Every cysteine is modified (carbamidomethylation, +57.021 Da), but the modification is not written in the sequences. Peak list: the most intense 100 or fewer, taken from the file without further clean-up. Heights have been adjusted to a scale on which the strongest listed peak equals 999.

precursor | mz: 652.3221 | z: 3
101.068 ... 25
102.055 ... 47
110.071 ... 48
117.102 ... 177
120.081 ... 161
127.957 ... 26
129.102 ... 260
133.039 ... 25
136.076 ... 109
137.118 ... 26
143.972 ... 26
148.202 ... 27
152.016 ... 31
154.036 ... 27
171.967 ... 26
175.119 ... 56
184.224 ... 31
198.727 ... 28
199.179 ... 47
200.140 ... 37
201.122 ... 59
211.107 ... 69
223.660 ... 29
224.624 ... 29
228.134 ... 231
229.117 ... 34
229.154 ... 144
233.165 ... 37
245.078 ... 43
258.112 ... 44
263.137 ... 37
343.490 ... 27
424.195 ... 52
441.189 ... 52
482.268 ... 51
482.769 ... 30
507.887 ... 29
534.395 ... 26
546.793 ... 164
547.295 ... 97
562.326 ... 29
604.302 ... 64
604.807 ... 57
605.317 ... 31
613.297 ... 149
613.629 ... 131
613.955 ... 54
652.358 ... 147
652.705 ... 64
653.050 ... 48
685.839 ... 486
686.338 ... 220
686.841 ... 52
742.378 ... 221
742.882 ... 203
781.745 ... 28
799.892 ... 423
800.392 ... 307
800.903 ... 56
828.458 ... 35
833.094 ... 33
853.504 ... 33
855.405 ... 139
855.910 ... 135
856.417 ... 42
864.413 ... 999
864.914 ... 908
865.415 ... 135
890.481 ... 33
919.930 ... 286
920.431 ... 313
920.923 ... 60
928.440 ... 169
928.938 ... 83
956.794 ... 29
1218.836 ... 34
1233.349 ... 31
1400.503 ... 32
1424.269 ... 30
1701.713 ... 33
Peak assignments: 175.119 -> y1; 482.268 -> y8++; 546.793 -> y9++; 604.302 -> y10++; 685.839 -> y11++; 742.378 -> y12++; 799.892 -> y13++; 864.413 -> y14++; 928.440 -> y15++; 228.134 -> b2; 855.405 -> b14++; 919.930 -> y15-NH3++; 211.107 -> b2-NH3; 200.140 -> a2; 201.122 -> internal DI-CO; 229.117 -> internal DI; 245.078 -> internal ED; 102.055 -> imm(E); 120.081 -> imm(F); 136.076 -> imm(Y); 482.769 -> y8++ M+1; 547.295 -> y9++ M+1; 604.807 -> y10++ M+1; 686.338 -> y11++ M+1; 686.841 -> y11++ M+2; 742.882 -> y12++ M+1; 800.392 -> y13++ M+1; 855.910 -> b14++ M+1; 856.417 -> b14++ M+2; 864.914 -> y14++ M+1; 865.415 -> y14++ M+2; 920.431 -> y15-NH3++ M+1; 928.938 -> y15++ M+1
Putative IDs:
* VQEDIYDEFVERSVAR, probability 99%
PTMs: none
Molecular formula: C85H131N23O30
Calculated monoisotopic mass: 1953.9432 Da
Protein's organism: Homo sapiens
Precursor neutral mass: 1953.944 Da
Residues whose order the peaks leave open: F9-V14

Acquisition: The sample under study is from Homo sapiens. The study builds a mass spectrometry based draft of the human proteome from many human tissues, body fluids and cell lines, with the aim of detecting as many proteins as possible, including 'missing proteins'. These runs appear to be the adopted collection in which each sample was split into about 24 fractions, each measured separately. The fragmentation method was HCD.